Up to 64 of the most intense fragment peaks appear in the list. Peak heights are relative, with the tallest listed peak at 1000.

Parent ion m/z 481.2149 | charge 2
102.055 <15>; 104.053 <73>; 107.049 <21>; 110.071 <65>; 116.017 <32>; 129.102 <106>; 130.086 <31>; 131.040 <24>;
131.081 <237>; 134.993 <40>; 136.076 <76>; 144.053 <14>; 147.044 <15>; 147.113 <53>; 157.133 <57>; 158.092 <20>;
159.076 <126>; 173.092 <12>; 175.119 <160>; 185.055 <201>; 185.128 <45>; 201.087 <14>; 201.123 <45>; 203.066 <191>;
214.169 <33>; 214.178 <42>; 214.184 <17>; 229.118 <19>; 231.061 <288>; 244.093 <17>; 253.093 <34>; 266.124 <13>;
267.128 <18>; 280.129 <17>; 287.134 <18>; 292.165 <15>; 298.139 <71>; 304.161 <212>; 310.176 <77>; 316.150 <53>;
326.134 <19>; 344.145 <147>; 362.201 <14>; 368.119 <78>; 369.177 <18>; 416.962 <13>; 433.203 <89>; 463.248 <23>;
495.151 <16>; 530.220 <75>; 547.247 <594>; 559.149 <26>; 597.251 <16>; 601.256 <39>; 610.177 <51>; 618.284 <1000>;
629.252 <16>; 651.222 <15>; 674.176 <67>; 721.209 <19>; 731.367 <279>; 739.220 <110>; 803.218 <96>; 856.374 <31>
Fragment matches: 102.055 -> imm. E; 157.133 -> int. LA-CO; 158.092 -> y1-NH3; 175.119 -> y1; 185.128 -> int. LA; 201.123 -> int. DL-CO; 203.066 -> a2; 229.118 -> int. DL; 231.061 -> b2; 244.093 -> int. NE; 287.134 -> y2-NH3; 304.161 -> y2; 316.150 -> a3; 326.134 -> b3-H2O; 344.145 -> b3; 433.203 -> y3; 530.220 -> y4-NH3; 547.247 -> y4; 601.256 -> y5-NH3; 618.284 -> y5; 731.367 -> y6
Top candidate: DDLANEER
Posterior probability: 99%
Mods: none | Calculated monoisotopic mass: 960.4149 Da | Mass error: +0.4 ppm | Share of listed intensity explained: 62% | Taxon: Synechocystis sp. | Neutral mass: 960.415 Da | Order not fixed by the main ion series: none

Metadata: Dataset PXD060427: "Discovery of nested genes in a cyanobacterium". The sample material stems from Synechocystis sp. PCC 6803. The study combined ribosome profiling and deep proteomics to identify nested genes in the cyanobacterium Synechocystis sp. PCC 6803. FLAG-tagged proteins, including nested-gene products and their host-gene products, with sfGFP-FLAG as control, were expressed from a rhamnose-inducible plasmid and subjected to anti-FLAG co-immunoprecipitation in triplicate. Recorded for this sample: strain: PCC 6803 wild type; material: cells; genotype: wild type carrying rhamnose-inducible FLAG-tagged protein plasmid; medium: CD medium, high-density cultivation; time: 24 h after rhamnose induction; extract: anti-FLAG co-immunoprecipitation eluate. Digestion of the proteins employed trypsin. Acquisition instrument: Q Exactive HF. Where isotope peaks gave a fragment's charge, it was converted to its singly charged m/z.